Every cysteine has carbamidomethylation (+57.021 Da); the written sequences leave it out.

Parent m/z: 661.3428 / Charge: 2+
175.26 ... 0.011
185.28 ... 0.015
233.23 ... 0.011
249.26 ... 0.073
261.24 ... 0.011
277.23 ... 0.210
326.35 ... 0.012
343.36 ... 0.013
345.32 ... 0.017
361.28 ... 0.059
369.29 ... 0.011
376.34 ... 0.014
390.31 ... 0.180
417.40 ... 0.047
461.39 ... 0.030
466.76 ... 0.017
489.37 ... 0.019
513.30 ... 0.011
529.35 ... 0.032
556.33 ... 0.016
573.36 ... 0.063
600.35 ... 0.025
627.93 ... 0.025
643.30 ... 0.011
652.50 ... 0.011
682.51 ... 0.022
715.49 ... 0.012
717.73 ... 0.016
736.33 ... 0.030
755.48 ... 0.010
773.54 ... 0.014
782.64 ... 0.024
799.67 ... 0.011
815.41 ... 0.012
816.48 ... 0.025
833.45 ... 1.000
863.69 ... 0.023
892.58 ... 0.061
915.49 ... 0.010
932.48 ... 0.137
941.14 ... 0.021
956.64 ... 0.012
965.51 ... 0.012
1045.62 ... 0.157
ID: YLLVPYPDGER
Posterior probability: 99%
Close rivals: -
Modified residues: none
Chemical formula: C62H92N14O18
Calculated mass: 1320.6714 Da
Bond coverage: 6 of 10
Residues the ladder does not order: Y1-L2, P7-D8, G9-R11
Matched peaks:
- 361.28: y3
- 573.36: y5
- 736.33: y6
- 833.45: y7
- 417.40: y7²⁺
- 932.48: y8
- 1045.62: y9
- 277.23: b2
- 390.31: b3
- 816.48: y7-NH3
- 249.26: a2
- 461.39: a4

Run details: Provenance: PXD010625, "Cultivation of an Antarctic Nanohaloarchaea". Sample conditions: run type: fraction series; organism: Candidatus Nanohaloarchaeum antarcticus with Halorubrum lacusprofundi (enrichment co-culture); material: cells (whole cell protein extract); extract: SDS-PAGE gel slice, in-gel trypsin digest; fraction: gel slice 52-95 kDa. Digestion of the proteins employed trypsin. The mass spectrometer used for acquisition was Orbitrap Fusion Lumos. Fragment masses are of low resolution, good to about 0.5 m/z.